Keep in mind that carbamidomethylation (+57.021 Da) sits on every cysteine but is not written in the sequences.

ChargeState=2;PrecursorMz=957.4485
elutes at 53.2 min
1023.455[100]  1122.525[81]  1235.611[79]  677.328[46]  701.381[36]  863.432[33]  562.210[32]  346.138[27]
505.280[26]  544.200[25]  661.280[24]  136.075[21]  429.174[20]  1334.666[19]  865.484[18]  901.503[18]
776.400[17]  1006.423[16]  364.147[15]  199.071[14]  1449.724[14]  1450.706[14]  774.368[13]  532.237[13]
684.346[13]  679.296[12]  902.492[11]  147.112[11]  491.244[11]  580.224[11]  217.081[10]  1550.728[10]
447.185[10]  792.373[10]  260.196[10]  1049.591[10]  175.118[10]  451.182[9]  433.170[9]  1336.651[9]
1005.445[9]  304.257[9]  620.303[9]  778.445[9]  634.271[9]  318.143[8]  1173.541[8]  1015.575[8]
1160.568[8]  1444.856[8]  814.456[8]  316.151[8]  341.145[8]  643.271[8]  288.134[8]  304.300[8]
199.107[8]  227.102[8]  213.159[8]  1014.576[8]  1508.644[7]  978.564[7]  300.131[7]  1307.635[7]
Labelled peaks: 147.112 is y1 | 260.196 is y2 | 505.280 is y4 | 620.303 is y5 | 677.328 is y6 | 776.400 is y7 | 863.432 is y8 | 1023.455 is y9 | 1122.525 is y10 | 1235.611 is y11 | 1334.666 is y12 | 1449.724 is y13 | 1550.728 is y14 | 217.081 is b2 | 364.147 is b3 | 580.224 is b5 | 679.296 is b6 | 792.373 is b7 | 1005.445 is y9-18 | 1006.423 is y9-17 | 199.071 is b2-18 | 346.138 is b3-18 | 447.185 is b4-18 | 562.210 is b5-18 | 661.280 is b6-18 | 774.368 is b7-18 | 213.159 is internal VL | 316.151 is internal TDV | 451.182 is internal SFTD
Putative IDs:
1. ESFTDVLVCSVGDNMLK, probability 99%
Modifications: only the fixed ones | Calculated mass: 1912.8911 Da | Error: -4.5 ppm | Matched intensity: 63% | Bonds covered: 14 of 16 | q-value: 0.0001 | Taxon: Toxoplasma gondii | Order taken from the database: E1-S2, N14-M15

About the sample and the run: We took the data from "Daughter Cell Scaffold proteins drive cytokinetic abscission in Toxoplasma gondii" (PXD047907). The sample was obtained from Toxoplasma gondii GT1. The study characterises Daughter Cell Scaffold proteins (DCS1, DCS2, PP2A-B2/DCS3) needed for cytokinetic abscission in Toxoplasma gondii tachyzoites. HA-tagged auxin-degradable strains and the parental Tir1 strain were used in anti-HA co-immunoprecipitations, with input and bound fractions analysed by mass spectrometry to find interacting partners. Sample conditions: material: tachyzoites. Digestion protease: trypsin. Measured on Q Exactive.